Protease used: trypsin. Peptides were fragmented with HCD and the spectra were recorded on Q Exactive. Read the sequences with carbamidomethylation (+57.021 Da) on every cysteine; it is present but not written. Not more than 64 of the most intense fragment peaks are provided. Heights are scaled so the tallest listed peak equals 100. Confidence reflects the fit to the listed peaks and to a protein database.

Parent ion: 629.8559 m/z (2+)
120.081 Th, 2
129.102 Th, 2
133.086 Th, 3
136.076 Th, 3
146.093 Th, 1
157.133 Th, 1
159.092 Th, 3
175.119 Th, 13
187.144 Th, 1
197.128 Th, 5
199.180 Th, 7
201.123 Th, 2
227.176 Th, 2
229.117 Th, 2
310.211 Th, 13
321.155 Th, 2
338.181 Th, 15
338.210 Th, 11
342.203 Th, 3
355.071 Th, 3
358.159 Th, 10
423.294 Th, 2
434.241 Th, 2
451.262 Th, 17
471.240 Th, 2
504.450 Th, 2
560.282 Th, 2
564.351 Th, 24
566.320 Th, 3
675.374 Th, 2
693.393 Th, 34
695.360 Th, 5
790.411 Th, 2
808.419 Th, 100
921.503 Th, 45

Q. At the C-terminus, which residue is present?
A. Arginine (R)

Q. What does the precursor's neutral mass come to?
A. 1257.697 Da. Working: subtract the proton mass 1.00728 from the m/z, then multiply by 2.

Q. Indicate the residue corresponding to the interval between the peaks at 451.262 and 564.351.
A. The step is 113.089; leucine or isoleucine (L/I) has residue mass 113.084 and matches it.

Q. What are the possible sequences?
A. [-17.0265]-QLIIDELLYR - near certain, 99%

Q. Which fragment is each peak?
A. 136.076: imm(Y) | 175.119: y(1) | 197.128: a(2) | 199.180: internal LI-CO | 201.123: internal ID-CO | 227.176: internal LI | 229.117: internal ID | 310.211: a(3) | 321.155: y(2)-NH3 | 338.181: y(2) | 338.210: b(3) | 342.203: internal IID | 358.159: internal IDE | 434.241: y(3)-NH3 | 451.262: y(3) | 564.351: y(4) | 566.320: b(5) | 693.393: y(5) | 695.360: b(6) | 790.411: y(6)-H2O | 808.419: y(6) | 921.503: y(7)

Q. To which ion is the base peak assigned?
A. The peak at m/z 808.419 belongs to y(6), i.e. the last 6 residues (DELLYR), charge 1+.

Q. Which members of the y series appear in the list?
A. y1, y2, y3, y4, y5, y6 and y7.